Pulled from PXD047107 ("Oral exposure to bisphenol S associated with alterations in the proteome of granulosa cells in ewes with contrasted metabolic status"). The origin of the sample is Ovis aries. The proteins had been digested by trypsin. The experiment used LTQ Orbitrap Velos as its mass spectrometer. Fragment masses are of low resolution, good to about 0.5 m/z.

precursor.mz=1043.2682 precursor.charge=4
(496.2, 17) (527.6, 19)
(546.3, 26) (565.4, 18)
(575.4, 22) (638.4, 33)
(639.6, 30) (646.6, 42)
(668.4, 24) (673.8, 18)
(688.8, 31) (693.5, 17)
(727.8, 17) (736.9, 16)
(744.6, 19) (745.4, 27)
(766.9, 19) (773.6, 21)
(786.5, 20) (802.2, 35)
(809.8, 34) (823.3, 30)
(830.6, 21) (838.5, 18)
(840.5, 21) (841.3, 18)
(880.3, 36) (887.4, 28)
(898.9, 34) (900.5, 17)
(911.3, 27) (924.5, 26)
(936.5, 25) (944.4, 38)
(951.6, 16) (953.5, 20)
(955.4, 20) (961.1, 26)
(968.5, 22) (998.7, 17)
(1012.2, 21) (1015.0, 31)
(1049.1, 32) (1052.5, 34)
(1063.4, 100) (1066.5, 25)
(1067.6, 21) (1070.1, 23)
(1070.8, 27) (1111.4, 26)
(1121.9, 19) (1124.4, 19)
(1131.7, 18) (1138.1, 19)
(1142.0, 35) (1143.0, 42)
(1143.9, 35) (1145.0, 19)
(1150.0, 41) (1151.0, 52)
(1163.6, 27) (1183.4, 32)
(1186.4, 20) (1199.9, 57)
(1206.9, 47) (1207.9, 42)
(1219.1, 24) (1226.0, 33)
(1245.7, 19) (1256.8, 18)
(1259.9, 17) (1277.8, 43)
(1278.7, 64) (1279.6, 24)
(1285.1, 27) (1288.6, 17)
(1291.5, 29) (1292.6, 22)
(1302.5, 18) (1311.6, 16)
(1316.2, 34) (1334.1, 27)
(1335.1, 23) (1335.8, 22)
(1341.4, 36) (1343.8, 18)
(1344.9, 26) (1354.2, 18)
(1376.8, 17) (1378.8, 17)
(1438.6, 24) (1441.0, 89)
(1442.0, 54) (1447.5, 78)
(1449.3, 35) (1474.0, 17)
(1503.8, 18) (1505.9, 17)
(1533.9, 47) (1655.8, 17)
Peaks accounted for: 1226.0 y10 | 1150.0 y19++ | 1206.9 y20++ +L | 1285.1 y22++ +GV | 1341.4 y23++ +L | 1447.5 y25++ +PD | 546.3 b10++ | 745.4 b14++ | 802.2 b15++ +L | 830.6 b16++ +G | 880.3 b17++ +V | 1151.0 b22++ | 944.4 b26+++ | 823.3 b8-H2O | 936.5 b18++ or b9-H2O
Peptide: KPPDADGC[Carbamidomethyl]LHADPDLGVLC[Propionamide]PTGC[Carbamidomethyl]QLQDTLVKQERPVR (confidence 35%); or none of these (confidence 65%)
Measured neutral mass: 4169.044 Da